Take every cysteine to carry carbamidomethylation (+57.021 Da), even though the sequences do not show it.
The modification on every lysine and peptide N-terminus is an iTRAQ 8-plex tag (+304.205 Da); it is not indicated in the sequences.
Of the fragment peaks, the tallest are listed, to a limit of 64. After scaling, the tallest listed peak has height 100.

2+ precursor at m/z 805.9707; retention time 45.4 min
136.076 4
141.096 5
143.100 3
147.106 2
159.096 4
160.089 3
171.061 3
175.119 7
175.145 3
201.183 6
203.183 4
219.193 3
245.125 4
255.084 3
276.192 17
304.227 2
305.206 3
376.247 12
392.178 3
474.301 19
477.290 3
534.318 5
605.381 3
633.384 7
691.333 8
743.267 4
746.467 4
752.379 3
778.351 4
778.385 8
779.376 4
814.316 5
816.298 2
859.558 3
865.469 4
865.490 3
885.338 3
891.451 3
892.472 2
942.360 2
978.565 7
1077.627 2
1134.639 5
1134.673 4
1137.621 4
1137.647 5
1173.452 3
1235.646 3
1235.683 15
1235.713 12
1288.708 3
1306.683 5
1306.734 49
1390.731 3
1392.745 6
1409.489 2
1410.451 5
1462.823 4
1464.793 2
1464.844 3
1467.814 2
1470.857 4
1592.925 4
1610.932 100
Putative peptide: ATGVLLYDLVSR - confident
Mods: only the fixed ones | Chemical formula: C66[13C]7H123N18[15N]O21 | Calculated mass: 1609.9346 Da | Precursor error: -4.8 ppm | Matched intensity: 47% | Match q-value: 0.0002 | Observed mass: 1609.927 Da
Fragment annotation: [(136.076, "imm Y"), (175.119, "y1"), (245.125, "y2-NH3"), (376.247, "b1"), (392.178, "internal LYD"), (474.301, "y4"), (477.290, "b2"), (534.318, "b3"), (633.384, "b4"), (746.467, "b5"), (752.379, "y6"), (859.558, "b6"), (865.469, "y7"), (978.565, "y8"), (1077.627, "y9"), (1134.639, "y10"), (1137.647, "b8"), (1235.713, "y11"), (1610.932, "parent")]

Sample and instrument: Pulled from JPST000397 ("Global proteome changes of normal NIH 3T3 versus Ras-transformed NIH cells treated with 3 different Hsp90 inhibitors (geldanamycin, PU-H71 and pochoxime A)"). The sample was prepared from Mus musculus. Experimental condition: material: cultured fibroblast cells; time: 24 h treatment; medium: DMEM with 10% fetal bovine serum; mixed in run: normal NIH-3T3 and Ras-transformed NIH-3T3 cells treated with vehicle (DMSO), geldanamycin, PU-H71 or pochoxime A. The protease used was trypsin. Recorded on TripleTOF 5600.